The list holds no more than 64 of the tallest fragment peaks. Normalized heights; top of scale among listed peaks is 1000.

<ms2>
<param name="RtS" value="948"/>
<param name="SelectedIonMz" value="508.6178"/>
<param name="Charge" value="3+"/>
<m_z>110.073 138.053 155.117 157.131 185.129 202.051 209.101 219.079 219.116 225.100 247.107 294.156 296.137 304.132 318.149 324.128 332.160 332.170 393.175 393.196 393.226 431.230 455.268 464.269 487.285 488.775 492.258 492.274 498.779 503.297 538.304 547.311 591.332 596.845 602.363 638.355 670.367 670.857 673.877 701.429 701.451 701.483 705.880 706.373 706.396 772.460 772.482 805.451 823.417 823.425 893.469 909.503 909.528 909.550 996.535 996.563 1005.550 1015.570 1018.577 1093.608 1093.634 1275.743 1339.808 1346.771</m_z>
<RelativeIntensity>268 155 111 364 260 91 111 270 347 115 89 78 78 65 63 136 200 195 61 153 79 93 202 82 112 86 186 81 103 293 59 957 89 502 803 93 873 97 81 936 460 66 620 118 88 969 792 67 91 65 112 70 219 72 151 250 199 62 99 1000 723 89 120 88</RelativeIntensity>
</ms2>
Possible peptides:
- LAM[+15.9949]VPSHAVVARTVG | confident, 99%
PTMs: oxidation on M3 | Molecular formula: C66H114N20O19S | Precursor mass error: +1.7 ppm | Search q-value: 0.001 | Protein match: Serotransferrin (TF, Q29443) | Protein positions: 266-280 | Observed mass: 1522.832 Da
Labelled peaks: 503.297 -> y5, 602.363 -> y6, 701.429 -> y7, 772.460 -> y8, 909.528 -> y9, 455.268 -> y9^2, 996.563 -> y10, 498.779 -> y10^2, 1093.608 -> y11, 547.311 -> y11^2, 596.845 -> y12^2, 670.367 -> y13^2, 705.880 -> y14^2, 185.129 -> b2, 332.160 -> b3, 431.230 -> b4, 823.417 -> b8, 538.304 -> y11-H2O^2, 673.877 -> y14-CH4SO^2, 157.131 -> a2, 487.285 -> prec-CH4SO^3, 219.079 -> internal-AM[+15.9949], 225.100 -> internal-SH, 296.137 -> internal-SHA, 318.149 -> internal-AM[+15.9949]V, 492.258 -> internal-PSHAV, 110.073 -> imm H

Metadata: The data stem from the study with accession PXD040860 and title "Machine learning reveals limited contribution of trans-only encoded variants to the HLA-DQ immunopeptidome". The sample was prepared from Homo sapiens. Sample details: run type: fraction series; strain: IHW09043; material: HLA-homozygous B lymphoblastoid cells; medium: RPMI with 15% fetal bovine serum and sodium pyruvate; extract: HLA-DQ-bound peptides (SPVL3 antibody affinity eluate); fraction: RP-HPLC fraction 20. Which protease was used? None; the peptides were measured undigested. MS instrument: TripleTOF 5600.